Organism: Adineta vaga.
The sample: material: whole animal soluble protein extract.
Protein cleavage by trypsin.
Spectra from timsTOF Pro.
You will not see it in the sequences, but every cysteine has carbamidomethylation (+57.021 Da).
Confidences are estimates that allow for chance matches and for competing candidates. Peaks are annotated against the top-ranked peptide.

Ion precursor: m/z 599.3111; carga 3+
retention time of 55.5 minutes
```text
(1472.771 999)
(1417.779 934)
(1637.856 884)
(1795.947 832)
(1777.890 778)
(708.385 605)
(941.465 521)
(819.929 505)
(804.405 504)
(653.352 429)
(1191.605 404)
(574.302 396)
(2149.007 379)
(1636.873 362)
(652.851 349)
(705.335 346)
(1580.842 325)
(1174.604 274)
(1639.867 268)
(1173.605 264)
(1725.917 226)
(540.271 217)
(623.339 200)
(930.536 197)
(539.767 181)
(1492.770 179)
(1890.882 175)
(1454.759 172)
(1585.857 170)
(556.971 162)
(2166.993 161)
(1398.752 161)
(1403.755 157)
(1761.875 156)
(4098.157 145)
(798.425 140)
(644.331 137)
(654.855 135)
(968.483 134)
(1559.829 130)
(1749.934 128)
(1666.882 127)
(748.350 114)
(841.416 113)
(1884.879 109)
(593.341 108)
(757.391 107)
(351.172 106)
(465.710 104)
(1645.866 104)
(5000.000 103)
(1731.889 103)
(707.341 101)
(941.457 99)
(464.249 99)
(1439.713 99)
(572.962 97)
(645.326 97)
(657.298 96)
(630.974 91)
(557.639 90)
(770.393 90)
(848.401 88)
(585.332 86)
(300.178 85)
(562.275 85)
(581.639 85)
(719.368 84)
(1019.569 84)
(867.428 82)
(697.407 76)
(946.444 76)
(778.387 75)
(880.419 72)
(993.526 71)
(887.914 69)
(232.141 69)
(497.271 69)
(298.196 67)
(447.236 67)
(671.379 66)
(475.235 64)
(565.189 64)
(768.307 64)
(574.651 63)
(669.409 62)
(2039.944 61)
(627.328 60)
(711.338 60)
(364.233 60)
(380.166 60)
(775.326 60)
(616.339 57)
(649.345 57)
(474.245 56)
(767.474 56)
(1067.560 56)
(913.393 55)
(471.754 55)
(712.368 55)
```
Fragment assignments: 1417.78 = y13, 1637.86 = y15, 941.47 = y9, 804.41 = y8, 653.35 = y12²⁺+i, 1191.61 = y11, 574.30 = y6, 652.85 = y12²⁺, 705.34 = y7, 1580.84 = y14, 1174.60 = y11-H2O+i, 1173.61 = y11-H2O, 540.27 = y10²⁺+i, 539.77 = y10²⁺, 644.33 = y12-NH3²⁺, 232.14 = y2, 364.23 = internal LLH
Likeliest peptide: GTGYILLHHVMGGLDGR (confidence 0.99)
Mods: none; Chemical formula: C79H126N24O22S; Intensity explained: 34%; Bonds covered: 11 of 16; Observed mass: 1794.911 Da